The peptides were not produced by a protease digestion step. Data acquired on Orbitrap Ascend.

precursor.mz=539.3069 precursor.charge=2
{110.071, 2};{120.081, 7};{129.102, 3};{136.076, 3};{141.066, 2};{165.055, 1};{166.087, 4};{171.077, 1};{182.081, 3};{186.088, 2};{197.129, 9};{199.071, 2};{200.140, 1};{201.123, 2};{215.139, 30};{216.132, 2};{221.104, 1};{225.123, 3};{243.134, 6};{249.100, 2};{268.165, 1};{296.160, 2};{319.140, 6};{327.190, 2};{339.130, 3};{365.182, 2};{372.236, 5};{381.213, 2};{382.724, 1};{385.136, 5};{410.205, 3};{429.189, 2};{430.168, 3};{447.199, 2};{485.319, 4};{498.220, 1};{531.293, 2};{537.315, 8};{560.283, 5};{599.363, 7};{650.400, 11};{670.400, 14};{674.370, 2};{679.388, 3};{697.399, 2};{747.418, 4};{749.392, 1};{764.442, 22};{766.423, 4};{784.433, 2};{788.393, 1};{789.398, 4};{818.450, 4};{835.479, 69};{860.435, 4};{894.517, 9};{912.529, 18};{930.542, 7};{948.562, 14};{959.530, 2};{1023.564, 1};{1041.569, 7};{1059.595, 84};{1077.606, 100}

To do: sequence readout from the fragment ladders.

Given a precursor m/z of 539.3069 and a charge of 2+, the neutral mass equals 1076.599 Da.

y series read C-terminus first; origin at water plus a proton (19.018):
y1 166.087: +147.069 = F
y3 381.213: +215.126 = possibly K + S
y4 537.315: +156.102 = R
y5 650.400: +113.085 = L/I
y6 764.442: +114.042 = N
y7 835.479: +71.037 = A
y8 948.562: +113.083 = L/I
Subtract the last y ion from the whole peptide (MH+): 129.04 = E

b series read N-terminus first; origin at a proton (1.007):
b2 243.134: +242.127 = possibly E + L/I, or K + N
b 697.399: +454.265 = a gap, left open
b 784.433: +87.034 = S
b 912.529: +128.096 = K
Remaining mass between the last b ion and MH+ - H2O: 147.07 = F

matched_peptide = ELANIRSKF; calculated_mass = 1076.598 Da. Telling L from I takes more than these masses.

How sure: 99%
Marked peaks:
166.09: y1
381.21: y3
537.32: y4
650.40: y5
764.44: y6
382.72: y6^2
835.48: y7
948.56: y8
243.13: b2
697.40: b6
784.43: b7
912.53: b8
747.42: y6-NH3
818.45: y7-NH3
225.12: b2-H2O
296.16: b3-H2O
410.21: b4-H2O
679.39: b6-H2O
766.42: b7-H2O
894.52: b8-H2O
215.14: a2
1077.61: prec
186.09: internal-AN
216.13: internal-SK
372.24: internal-RSK
485.32: internal-IRSK
120.08: immonium F